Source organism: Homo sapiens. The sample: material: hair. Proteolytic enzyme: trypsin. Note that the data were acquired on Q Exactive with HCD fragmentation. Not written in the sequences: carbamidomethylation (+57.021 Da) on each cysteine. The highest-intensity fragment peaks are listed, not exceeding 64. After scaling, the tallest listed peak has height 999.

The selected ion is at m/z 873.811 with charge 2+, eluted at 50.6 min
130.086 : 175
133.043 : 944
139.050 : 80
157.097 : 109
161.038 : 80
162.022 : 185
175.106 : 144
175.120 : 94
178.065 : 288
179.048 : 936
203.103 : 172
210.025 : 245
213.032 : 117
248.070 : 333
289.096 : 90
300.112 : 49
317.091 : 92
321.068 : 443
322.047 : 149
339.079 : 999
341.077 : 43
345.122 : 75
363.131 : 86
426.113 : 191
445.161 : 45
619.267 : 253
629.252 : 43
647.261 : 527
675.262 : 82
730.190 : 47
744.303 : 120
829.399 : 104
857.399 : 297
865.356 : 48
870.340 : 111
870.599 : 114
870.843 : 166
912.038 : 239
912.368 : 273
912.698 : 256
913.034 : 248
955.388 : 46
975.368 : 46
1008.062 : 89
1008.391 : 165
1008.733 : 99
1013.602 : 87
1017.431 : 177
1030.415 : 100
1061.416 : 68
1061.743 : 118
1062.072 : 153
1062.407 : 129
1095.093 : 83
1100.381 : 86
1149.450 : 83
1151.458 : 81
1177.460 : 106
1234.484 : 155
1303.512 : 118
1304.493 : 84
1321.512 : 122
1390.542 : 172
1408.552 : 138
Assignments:
ion	m/z
y1 +C	179.048
y2 +C	339.079
y3 +S	426.113
y6 +CGS	730.190
y9 +PIC	1100.381
b2 +TT	203.103
b3 +C	363.131
b5 +FH	647.261
b6 +P	744.303
b7 +I	857.399
b8 +C	1017.431
b9 +C	1177.460
b10 +G	1234.484
b11 +S	1321.512
b12 +S	1408.552
y1-18	161.038
y2-18	321.068
b3-18	345.122
b5-18	629.252
b11-18	1303.512
b12-18	1390.542
a2	175.106
a5	619.267
a7	829.399
SC internal	248.070
PICCGS internal	675.262
imm. C(cam)	133.043
Top hit: TTCFHPICCGSSCC
Posterior probability: 99%
Chemical formula: C67H103N21O24S5 | Calculated monoisotopic mass: 1745.6088 Da | Explained intensity: 60% | Cleavages seen: 11 of 13 | Protein: Keratin-associated protein 4-3 (KRTAP4-3, Q9BYR4) | Taxon: Homo sapiens